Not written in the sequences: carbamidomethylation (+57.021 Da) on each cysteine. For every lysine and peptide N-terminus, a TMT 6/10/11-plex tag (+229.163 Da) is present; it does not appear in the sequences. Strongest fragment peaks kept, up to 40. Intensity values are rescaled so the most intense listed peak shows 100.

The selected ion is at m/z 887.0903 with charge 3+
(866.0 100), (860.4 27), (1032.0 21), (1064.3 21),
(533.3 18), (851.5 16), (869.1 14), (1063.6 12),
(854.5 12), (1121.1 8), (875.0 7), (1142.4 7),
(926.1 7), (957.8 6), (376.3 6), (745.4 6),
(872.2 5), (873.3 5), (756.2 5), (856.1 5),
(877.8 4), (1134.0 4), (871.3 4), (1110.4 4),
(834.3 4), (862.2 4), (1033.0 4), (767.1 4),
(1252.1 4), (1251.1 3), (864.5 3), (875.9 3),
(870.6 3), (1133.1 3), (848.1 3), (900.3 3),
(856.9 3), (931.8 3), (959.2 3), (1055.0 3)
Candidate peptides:
* STDPDRFQVM[Oxidation]FCYFEDK [0.90]
Modifications: oxidation on M10
Formula: C113[13C]8H177N25[15N]2O36S2
Mass error: -0.4 ppm
From protein: Phosphatidylinositol 4-kinase alpha (PI4KA, P42356)
Protein positions: 907-923
Neutral mass: 2658.249 Da
Peak annotations:
376.3 → y1
533.3 → b3
745.4 → b5
1064.3 → y14^2
1142.4 → b16^2

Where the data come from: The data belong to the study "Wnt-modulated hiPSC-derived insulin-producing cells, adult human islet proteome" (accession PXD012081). Sample from Homo sapiens. Sample conditions: run type: fraction series; material: hiPSC-derived pancreatic endocrine cells and adult pancreatic islets (mixed in TMT pool); extract: basic pH reversed-phase peptide fraction. The protease used was trypsin. For these measurements the instrument was Orbitrap Fusion and fragmentation was done by CID. Fragment tolerance: 0.5 m/z.